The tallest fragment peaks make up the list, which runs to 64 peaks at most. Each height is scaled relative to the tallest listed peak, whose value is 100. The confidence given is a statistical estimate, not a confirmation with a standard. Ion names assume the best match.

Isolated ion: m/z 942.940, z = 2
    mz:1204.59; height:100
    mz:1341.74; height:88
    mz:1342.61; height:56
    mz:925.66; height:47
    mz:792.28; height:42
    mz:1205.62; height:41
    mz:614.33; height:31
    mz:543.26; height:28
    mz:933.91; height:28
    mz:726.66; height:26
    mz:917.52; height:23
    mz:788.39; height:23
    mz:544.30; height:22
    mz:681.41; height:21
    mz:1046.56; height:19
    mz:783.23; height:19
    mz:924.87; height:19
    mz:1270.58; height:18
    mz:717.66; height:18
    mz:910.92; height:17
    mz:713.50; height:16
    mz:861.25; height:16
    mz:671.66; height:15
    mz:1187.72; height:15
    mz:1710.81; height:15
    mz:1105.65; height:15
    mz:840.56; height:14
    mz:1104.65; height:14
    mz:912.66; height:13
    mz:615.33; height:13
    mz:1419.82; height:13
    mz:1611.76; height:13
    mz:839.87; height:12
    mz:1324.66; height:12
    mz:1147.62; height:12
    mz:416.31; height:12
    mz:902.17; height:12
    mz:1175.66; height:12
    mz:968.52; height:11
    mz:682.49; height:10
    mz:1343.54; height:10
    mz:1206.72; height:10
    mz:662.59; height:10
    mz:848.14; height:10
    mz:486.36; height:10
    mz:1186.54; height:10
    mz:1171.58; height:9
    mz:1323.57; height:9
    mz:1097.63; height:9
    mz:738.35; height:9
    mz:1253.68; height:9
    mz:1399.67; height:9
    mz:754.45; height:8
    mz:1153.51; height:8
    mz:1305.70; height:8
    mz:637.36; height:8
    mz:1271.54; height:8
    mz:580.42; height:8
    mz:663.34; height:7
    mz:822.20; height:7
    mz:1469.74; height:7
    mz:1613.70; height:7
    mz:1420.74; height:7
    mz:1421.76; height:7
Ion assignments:
y10	1204.59
y11	1341.74
y11 M+1	1342.61
y13^2+	792.28
y10 M+1	1205.62
p-H2O^2+	933.91
y7	917.52
y6	788.39
b4	544.30
b5	681.41
y8	1046.56
y11^2+	671.66
b14	1710.81
b13	1611.76
y11-NH3	1324.66
y9	1147.62
b3	416.31
b8	968.52
b5 M+1	682.49
b9	1097.63
b6	738.35
y12	1469.74
Best match: [+26.0157]-FELQHGTEEQQEEVR 85%
PTMs: an acetaldehyde adduct on the N-terminus; Intensity explained: 51%; Bond coverage: 10 of 14; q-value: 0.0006; From protein: Pre-mRNA-processing factor 6 (PRPF6, O94906); Location: 884-898; Taxon: Homo sapiens; Order taken from the database: F1-E2, Q10-E13

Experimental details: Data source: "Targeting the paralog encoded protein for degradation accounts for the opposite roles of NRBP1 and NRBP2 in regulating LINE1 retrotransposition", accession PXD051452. Sample species: Homo sapiens. Sample conditions: strain: MCF-7; material: cells; extract: immunoprecipitate, in-gel trypsin digest. Proteins were cut into peptides with trypsin. Fragment m/z values are accurate only to about 0.5.